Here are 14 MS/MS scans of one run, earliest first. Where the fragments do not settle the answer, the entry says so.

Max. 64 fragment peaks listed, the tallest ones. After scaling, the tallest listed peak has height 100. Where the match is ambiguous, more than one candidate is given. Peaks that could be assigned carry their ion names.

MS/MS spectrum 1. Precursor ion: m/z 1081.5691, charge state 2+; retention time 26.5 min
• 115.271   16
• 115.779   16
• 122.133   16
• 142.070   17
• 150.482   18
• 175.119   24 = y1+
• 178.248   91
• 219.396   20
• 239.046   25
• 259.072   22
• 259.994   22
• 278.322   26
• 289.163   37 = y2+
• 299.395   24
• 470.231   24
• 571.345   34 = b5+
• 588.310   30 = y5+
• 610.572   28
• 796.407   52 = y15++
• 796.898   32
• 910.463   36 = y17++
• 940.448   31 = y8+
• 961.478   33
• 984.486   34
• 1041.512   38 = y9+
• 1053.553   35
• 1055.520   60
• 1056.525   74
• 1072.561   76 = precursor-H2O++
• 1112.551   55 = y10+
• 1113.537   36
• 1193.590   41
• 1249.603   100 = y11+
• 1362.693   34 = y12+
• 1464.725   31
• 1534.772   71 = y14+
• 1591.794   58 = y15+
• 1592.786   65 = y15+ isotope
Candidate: KLTLDGATIHATSAH(+57.02)GLENR, 60%; or KLTLDGATIH(+57.02)ATSAHGLENR, 10%
Same sequence; the site is what is uncertain.

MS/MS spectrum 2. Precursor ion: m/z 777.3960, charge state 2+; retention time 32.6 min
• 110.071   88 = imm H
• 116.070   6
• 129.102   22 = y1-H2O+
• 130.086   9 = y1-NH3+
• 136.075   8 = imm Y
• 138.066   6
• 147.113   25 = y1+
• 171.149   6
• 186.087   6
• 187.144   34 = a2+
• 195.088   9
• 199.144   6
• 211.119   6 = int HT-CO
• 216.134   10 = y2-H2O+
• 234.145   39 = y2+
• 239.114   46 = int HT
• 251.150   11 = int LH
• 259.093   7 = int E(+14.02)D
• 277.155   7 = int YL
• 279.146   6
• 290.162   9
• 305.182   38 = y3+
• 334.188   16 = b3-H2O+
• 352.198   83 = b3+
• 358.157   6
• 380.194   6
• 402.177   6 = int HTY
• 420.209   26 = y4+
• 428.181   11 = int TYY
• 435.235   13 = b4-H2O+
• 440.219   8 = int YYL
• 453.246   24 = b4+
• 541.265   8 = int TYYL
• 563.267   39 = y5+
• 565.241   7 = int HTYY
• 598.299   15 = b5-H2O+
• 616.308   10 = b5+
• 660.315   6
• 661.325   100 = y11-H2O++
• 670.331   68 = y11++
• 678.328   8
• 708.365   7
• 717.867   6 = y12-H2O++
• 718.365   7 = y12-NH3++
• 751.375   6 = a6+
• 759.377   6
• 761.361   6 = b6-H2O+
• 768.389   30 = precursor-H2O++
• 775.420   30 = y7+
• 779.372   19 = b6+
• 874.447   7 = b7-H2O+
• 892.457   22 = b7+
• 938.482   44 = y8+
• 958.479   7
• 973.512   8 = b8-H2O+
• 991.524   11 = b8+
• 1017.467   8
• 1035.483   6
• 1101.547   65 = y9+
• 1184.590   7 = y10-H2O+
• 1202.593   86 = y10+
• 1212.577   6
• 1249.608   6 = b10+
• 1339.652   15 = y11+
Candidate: TLHTYYLVE(+14.02)DASK, 90%
Chemical formula: C71H108N16O23
Intensity explained: 91%
Bond coverage: 11 of 12
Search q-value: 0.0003

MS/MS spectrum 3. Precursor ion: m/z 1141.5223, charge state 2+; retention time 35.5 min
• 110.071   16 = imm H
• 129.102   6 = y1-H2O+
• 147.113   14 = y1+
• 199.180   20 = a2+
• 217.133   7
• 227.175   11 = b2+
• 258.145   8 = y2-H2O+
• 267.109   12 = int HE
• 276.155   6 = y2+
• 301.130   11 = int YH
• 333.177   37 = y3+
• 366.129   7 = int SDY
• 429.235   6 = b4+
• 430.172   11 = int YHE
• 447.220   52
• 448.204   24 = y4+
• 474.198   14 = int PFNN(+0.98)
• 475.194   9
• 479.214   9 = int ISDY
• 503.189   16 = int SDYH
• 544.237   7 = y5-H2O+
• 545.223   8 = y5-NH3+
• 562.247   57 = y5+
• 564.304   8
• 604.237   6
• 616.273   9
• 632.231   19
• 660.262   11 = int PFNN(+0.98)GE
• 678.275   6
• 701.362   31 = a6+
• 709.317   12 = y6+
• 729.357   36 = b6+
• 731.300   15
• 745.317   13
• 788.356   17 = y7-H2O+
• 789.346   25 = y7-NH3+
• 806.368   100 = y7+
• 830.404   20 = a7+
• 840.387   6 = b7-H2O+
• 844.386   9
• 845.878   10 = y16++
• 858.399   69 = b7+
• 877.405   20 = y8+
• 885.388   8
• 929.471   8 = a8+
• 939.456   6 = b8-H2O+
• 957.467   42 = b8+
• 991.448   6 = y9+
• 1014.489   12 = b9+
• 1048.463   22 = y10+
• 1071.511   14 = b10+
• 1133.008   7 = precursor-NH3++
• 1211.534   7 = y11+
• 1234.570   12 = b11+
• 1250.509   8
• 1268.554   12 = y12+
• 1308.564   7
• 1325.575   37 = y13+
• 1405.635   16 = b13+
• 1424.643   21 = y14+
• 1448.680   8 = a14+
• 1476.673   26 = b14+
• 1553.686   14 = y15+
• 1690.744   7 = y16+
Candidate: LISDYHEVGGYGNAPFNN(+0.98)GEK, 95%; or LISDYHEVGGYGNAPFN(+0.98)NGEK, 5%
Same sequence; the site is what is uncertain.
Chemical formula: C101H144N26O35
Intensity explained: 84%
Bond coverage: 18 of 20
Protein: Hemin-binding protein (CUB97_05925, A0A2M8M9F8)

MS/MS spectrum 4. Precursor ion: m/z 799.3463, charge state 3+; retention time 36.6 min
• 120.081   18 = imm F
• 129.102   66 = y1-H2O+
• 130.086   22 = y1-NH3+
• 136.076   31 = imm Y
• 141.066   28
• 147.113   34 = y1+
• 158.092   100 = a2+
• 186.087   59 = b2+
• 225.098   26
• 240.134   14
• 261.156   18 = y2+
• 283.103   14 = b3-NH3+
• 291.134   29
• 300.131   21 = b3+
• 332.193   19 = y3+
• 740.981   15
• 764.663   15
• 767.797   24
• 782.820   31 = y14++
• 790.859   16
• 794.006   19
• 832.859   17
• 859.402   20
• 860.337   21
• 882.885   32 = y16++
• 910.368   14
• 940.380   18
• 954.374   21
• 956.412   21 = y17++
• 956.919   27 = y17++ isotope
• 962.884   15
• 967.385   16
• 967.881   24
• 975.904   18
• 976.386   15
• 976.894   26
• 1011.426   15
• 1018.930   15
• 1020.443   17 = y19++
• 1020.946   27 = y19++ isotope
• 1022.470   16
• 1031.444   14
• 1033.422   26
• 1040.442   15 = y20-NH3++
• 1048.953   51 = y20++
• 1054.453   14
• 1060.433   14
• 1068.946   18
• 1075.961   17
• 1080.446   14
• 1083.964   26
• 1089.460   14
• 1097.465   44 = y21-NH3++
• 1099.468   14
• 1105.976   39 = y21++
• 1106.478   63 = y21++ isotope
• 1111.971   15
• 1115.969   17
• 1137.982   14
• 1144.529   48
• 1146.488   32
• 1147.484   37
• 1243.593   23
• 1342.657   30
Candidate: NANGGAFTVGASYQNNDMTIANK with a calcium ion in place of two protons (+37.947 Da); the site is not settled, 40%

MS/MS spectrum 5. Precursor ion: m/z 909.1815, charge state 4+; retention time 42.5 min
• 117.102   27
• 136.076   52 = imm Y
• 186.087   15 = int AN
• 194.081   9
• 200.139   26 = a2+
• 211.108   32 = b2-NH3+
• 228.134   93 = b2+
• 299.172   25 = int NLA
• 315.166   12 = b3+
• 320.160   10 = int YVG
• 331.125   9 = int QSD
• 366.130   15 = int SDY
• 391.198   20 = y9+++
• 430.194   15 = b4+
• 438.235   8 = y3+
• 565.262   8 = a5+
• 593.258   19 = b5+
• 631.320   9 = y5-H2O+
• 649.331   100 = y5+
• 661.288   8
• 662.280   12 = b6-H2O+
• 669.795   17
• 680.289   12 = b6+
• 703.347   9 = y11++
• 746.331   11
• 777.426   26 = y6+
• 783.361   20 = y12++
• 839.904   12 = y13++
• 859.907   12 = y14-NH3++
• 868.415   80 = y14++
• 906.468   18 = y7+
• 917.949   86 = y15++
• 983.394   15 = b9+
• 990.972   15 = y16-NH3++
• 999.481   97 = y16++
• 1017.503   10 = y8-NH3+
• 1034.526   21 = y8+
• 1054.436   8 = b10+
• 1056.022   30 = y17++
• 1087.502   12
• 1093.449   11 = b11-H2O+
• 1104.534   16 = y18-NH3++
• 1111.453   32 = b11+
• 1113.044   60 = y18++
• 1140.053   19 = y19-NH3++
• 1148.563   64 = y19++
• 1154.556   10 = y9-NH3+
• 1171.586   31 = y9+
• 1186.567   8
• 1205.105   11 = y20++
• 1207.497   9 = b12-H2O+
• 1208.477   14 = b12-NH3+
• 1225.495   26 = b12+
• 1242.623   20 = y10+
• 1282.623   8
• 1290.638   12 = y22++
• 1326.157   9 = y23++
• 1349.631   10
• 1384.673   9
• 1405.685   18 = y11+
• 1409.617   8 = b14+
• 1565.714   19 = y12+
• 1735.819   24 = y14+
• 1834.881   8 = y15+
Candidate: VQSDYSSTDAGNLANLYVGLC(+57.02)YAHQEKPNW(+3.99)TK, 85%
Chemical formula: C158H237N43O54S
Intensity explained: 92%
Bond coverage: 25 of 31
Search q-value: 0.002

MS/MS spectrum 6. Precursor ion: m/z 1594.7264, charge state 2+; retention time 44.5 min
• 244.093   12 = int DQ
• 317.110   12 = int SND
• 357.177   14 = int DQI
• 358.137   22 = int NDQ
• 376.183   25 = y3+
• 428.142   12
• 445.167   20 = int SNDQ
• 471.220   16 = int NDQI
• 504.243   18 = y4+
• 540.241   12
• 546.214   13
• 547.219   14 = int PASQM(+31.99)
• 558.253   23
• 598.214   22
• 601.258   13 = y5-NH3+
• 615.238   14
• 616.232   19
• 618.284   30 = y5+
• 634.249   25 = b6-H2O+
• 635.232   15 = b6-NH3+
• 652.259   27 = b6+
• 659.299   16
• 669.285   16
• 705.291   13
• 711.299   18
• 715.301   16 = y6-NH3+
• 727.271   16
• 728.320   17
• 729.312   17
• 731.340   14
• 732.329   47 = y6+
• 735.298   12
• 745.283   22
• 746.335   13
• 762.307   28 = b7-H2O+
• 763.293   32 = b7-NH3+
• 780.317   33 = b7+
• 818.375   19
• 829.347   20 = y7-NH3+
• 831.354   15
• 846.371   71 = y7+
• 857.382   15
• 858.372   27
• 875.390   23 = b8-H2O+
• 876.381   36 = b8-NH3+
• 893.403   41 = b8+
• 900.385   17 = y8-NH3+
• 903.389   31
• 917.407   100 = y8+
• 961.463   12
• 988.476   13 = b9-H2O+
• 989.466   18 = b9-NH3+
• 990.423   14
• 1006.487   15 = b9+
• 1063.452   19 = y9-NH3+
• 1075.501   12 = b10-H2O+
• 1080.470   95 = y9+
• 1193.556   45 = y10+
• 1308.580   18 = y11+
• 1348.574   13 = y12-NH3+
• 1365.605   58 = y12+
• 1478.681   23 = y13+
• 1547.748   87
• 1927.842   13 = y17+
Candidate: FSTSNDQIISPASQM(+31.99)ALGDIYANNNQNDK, 85%
Chemical formula: C132H206N38O52S
Intensity explained: 68%
Bond coverage: 16 of 28
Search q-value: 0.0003

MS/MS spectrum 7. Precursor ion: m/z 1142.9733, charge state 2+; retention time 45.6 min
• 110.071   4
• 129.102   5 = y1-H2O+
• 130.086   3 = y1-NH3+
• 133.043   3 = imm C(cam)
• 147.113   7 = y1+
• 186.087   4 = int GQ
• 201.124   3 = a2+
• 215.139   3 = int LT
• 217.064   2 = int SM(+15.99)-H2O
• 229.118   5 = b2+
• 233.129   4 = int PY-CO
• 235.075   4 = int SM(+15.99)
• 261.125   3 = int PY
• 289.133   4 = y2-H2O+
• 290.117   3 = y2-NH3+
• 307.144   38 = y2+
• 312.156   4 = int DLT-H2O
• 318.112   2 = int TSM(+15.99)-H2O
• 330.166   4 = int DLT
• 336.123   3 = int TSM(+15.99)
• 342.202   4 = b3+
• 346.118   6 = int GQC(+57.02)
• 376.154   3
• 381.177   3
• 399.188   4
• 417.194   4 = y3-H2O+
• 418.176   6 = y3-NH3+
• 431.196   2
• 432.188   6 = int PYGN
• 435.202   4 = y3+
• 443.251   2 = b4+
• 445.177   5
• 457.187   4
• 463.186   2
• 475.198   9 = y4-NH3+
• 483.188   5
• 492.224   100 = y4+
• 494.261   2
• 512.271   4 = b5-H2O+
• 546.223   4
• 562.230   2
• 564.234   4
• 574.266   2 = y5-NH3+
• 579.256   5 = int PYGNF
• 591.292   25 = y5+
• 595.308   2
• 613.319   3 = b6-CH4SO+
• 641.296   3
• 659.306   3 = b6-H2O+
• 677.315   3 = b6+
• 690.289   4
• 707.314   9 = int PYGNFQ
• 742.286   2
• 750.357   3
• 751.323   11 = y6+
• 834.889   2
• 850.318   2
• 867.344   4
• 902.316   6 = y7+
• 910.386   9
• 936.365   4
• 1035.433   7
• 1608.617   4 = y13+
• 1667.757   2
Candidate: LDLTSM(+15.99)PYGNFQC(+47.98)C(+57.02)VGQC(+57.02)K, 90%
Chemical formula: C93H145N25O34S4
Intensity explained: 79%
Bond coverage: 11 of 18
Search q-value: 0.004
Protein: Lipocalin-like domain-containing protein (CTM62_06575, A0A2D3L7J4)

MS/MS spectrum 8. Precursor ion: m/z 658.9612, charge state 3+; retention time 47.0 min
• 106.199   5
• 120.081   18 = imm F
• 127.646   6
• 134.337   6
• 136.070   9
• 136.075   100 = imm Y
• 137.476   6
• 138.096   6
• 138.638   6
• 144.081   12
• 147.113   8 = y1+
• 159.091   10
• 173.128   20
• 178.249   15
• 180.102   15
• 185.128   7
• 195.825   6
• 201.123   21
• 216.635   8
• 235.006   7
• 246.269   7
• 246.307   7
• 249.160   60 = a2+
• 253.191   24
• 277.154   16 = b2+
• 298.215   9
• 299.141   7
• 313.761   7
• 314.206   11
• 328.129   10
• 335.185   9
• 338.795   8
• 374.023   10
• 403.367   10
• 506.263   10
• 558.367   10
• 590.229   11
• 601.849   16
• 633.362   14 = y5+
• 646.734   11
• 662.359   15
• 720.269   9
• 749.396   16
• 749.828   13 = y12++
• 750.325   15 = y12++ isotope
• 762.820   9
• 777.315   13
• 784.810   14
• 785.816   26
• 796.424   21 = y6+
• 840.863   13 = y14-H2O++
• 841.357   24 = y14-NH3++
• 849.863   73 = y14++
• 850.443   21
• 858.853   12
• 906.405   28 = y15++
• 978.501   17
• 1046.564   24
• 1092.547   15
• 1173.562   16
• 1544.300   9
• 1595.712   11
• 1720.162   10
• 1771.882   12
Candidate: YLAEYVESADYPEFIK and a calcium ion in place of two protons (+37.947 Da), position not fixed by the fragments, 40%

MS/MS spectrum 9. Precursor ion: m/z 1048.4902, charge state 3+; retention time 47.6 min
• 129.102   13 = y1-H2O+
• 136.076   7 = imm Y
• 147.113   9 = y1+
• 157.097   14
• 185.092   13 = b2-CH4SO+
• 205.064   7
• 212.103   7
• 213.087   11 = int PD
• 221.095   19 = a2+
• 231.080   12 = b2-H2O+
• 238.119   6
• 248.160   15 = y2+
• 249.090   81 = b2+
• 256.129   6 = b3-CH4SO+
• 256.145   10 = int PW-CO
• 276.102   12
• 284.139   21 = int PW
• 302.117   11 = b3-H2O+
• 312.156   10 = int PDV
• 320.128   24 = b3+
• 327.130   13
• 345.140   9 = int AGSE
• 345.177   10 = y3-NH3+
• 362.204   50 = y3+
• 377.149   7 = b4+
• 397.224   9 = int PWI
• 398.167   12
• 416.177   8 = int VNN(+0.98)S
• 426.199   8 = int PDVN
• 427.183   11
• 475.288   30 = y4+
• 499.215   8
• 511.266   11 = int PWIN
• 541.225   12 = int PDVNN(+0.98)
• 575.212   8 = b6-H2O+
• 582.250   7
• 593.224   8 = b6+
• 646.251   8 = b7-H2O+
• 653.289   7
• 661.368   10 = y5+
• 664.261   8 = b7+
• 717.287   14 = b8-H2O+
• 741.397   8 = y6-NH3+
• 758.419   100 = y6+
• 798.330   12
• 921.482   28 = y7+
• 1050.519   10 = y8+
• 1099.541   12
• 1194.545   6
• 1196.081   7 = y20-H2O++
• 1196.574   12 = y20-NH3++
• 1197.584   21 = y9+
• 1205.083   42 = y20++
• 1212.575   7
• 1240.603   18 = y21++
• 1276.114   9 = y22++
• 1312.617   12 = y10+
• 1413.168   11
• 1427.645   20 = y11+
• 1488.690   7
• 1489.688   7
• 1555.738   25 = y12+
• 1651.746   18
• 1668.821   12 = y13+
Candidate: M(+15.99)TAGSEAAPDVNN(+0.98)SLIKDDFEYPWINTK, 50%; or M(+15.99)TAGSEAAPDVN(+0.98)NSLIKDDFEYPWINTK, 45%
Same sequence; the site is what is uncertain.

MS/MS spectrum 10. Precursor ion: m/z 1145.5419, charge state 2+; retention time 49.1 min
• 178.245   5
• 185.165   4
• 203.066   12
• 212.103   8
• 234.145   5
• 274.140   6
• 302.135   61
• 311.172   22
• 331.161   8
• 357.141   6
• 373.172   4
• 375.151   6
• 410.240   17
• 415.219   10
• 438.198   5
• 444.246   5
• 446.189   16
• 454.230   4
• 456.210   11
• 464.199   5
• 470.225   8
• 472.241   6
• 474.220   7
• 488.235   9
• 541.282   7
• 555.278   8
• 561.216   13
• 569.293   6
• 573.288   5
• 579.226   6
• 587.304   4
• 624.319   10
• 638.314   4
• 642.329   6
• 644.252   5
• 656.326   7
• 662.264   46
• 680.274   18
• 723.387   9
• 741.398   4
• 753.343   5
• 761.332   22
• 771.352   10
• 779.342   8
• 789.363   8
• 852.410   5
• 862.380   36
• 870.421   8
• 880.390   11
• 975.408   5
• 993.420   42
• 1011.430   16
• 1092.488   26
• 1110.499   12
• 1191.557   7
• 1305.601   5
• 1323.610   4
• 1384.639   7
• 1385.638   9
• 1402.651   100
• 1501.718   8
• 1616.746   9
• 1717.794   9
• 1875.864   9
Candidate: no reliable match

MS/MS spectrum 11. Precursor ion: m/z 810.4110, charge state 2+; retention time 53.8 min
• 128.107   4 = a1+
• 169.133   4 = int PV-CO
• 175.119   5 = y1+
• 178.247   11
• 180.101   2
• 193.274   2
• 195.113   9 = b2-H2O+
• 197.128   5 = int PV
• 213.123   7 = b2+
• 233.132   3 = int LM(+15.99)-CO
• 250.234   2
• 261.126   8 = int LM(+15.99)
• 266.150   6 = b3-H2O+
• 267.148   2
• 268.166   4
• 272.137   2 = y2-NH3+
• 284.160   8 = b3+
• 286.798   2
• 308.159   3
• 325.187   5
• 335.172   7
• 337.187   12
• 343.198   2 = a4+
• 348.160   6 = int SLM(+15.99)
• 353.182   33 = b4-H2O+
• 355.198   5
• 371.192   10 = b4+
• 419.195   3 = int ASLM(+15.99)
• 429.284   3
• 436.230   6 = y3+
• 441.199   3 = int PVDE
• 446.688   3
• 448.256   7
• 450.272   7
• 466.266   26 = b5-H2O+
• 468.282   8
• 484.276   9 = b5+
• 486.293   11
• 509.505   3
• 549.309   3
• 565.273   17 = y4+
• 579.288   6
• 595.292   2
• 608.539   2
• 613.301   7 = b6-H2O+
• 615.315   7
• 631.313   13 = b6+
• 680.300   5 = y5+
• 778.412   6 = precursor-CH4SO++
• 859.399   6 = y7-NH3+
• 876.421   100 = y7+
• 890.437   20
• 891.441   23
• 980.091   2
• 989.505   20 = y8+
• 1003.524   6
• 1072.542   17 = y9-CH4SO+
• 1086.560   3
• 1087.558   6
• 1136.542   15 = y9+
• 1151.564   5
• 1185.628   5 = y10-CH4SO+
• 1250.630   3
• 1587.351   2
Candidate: (+42.01)-LGASLM(+15.99)IPVDEFNR, 80%

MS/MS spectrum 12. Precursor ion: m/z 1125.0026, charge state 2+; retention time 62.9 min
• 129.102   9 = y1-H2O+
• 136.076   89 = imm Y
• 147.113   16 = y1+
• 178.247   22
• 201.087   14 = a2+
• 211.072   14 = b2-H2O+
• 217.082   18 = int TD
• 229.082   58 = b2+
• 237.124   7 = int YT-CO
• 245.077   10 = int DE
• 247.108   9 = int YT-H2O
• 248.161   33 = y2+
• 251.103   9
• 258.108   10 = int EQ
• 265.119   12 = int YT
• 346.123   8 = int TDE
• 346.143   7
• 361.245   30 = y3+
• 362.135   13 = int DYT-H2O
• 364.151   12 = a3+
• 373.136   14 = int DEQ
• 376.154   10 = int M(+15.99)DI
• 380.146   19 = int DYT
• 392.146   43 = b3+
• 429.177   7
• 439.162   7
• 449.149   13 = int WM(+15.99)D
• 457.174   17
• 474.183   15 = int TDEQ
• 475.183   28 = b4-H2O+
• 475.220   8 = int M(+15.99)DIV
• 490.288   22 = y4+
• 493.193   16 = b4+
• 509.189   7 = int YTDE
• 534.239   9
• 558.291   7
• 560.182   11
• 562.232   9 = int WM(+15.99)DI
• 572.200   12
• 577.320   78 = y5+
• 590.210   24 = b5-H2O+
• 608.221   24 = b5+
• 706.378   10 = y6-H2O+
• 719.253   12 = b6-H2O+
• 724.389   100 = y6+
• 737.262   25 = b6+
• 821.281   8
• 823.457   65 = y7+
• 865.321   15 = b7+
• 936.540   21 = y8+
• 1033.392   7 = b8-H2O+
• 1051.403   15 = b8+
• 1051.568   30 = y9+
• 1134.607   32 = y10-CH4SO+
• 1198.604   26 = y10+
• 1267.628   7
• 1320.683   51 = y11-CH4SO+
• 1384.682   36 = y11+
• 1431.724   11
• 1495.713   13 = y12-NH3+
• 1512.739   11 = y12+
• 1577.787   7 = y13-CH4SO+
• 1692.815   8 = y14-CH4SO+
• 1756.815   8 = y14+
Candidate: (+42.01)-ADYTDEQWM(+15.99)DIVFSELTK, 90%
Chemical formula: C100H145N21O36S
Intensity explained: 90%
Bond coverage: 16 of 17
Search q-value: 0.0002

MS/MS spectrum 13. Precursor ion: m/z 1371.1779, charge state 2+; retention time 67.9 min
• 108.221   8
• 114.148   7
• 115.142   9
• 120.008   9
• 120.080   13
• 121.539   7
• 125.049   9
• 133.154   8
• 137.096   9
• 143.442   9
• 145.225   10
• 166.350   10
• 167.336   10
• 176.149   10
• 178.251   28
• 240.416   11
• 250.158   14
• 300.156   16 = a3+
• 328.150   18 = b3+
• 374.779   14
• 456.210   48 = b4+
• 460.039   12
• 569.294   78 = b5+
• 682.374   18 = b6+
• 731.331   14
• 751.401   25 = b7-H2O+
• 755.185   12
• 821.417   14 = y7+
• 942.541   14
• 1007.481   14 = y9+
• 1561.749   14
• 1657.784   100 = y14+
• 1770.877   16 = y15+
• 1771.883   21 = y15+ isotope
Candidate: (+42.01)-DGLQLLSMAIPYQYVADEAPSYVR, 40%

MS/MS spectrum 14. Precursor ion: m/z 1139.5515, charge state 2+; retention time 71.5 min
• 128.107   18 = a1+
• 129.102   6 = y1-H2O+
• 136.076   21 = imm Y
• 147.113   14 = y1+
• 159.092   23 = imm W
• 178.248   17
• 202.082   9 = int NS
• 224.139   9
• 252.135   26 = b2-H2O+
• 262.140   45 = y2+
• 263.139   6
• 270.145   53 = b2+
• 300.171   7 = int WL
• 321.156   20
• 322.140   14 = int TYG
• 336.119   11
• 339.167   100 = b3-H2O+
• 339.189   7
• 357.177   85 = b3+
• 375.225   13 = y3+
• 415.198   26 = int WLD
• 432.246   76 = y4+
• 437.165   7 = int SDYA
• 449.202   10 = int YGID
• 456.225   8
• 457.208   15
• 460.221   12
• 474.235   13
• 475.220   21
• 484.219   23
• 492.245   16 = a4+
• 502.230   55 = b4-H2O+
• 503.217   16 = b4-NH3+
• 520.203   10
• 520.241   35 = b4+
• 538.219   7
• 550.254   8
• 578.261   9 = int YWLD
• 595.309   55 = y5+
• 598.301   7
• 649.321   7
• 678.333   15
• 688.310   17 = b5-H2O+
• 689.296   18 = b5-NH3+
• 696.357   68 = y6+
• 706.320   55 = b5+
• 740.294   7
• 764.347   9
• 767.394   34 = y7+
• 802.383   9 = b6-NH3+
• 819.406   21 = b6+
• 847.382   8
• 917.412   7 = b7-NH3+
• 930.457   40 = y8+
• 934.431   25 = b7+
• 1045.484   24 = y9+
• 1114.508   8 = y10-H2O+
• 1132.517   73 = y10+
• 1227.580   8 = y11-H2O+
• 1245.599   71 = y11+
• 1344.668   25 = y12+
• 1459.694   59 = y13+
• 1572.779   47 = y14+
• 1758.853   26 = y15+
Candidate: (+42.01)-LNSYWLDVLSDYATYGIDK, 75%

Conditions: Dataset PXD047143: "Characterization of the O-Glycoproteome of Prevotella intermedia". Taxonomy: Prevotella intermedia ATCC 25611 = DSM 20706. Experimental condition: strain: ATCC 25611. Proteins were cut into peptides with trypsin. MS used: Orbitrap Fusion Lumos.